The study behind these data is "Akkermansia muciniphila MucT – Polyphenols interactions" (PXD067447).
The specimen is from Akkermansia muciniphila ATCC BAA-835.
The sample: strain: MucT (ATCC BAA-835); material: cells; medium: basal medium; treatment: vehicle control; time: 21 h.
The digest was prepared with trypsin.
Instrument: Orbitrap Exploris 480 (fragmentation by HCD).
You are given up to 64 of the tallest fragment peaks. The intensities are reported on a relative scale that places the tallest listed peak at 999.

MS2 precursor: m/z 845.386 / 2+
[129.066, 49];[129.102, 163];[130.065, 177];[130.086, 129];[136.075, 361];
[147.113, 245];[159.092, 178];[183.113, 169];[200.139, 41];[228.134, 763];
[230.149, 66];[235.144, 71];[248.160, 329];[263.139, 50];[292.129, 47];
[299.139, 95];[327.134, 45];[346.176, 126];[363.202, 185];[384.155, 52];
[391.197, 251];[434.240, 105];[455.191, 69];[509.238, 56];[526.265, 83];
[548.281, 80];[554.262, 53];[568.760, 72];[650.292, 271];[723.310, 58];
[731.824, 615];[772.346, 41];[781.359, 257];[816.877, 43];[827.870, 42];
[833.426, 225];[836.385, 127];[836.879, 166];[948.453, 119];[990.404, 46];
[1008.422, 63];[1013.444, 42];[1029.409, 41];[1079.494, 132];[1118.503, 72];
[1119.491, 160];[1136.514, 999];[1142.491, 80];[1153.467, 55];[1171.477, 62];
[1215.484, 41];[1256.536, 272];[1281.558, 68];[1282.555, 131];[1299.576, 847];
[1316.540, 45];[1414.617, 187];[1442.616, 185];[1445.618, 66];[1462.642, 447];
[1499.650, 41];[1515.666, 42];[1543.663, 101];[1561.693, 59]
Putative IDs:
#1 GAVYYGMDRENWTK | 99%
Modified residues: none
Elemental formula: C75H108N20O23S
Protein's organism: Akkermansia muciniphila
Order not shown by the fragments: none
Fragment annotation:
- y1+, 147.11
- y2+, 248.16
- y3+, 434.24
- y4+, 548.28
- y6+, 833.43
- y7+, 948.45
- y8+, 1079.49
- y9+, 1136.51
- y9++, 568.76
- y10+, 1299.58
- y10++, 650.29
- y11+, 1462.64
- y11++, 731.82
- y12++, 781.36
- y13++, 816.88
- b2+, 129.07
- b3+, 228.13
- b4+, 391.20
- b5+, 554.26
- b9+, 1013.44
- b10+, 1142.49
- b11+, 1256.54
- b12+, 1442.62
- b13+, 1543.66
- y1-H2O+, 129.10
- y1-NH3+, 130.09
- y2-H2O+, 230.15
- y9-H2O+, 1118.50
- y9-NH3+, 1119.49
- y10-H2O+, 1281.56
- y10-NH3+, 1282.56
- y11-NH3+, 1445.62
- y11-NH3++, 723.31
- a3+, 200.14
- a4+, 363.20
- a5+, 526.27
- a12+, 1414.62
- a13+, 1515.67
- precursor-H2O++, 836.39
- precursor-NH3++, 836.88
- internal VY-CO, 235.14
- internal VY, 263.14
- internal YY-CO, 299.14
- internal YY, 327.13
- internal YYG, 384.16
- imm. Y, 136.08
- imm. W, 159.09